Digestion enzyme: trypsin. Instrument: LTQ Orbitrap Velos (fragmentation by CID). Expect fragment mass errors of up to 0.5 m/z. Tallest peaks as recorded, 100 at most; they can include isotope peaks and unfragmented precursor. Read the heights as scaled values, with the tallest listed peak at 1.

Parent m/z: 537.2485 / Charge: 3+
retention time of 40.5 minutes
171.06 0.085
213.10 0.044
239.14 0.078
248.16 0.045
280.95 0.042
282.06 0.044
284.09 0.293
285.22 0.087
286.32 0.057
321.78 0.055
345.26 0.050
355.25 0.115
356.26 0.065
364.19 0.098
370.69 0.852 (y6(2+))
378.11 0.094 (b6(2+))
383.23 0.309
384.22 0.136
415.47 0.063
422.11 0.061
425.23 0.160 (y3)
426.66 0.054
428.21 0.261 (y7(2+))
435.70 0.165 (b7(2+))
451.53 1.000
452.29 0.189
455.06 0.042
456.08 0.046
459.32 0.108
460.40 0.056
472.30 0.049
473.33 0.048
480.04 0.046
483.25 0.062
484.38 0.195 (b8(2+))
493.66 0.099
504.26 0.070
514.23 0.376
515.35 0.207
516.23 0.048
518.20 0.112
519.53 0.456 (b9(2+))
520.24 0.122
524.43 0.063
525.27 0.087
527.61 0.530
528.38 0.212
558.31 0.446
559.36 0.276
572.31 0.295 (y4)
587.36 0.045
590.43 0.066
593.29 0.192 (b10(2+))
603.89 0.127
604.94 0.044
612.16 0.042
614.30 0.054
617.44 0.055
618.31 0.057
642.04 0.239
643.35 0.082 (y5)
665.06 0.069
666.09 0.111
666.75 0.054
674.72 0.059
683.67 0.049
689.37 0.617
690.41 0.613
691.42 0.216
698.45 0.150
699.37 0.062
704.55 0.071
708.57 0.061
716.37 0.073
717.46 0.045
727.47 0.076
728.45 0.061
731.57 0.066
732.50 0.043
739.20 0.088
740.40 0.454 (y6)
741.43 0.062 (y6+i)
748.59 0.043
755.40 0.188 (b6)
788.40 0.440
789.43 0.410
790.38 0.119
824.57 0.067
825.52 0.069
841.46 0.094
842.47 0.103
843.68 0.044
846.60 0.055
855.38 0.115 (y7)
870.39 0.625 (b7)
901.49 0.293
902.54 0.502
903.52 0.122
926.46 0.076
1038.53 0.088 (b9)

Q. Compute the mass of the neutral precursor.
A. The neutral mass is 1608.724 Da, from (m/z − 1.00728) × 3.

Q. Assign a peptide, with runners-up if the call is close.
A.
1) HIM[Oxidation]EDIDPAFYSR (confident, 99%)

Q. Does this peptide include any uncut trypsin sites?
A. No, none.

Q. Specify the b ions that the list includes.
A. b6, b7, b8, b9 and b10.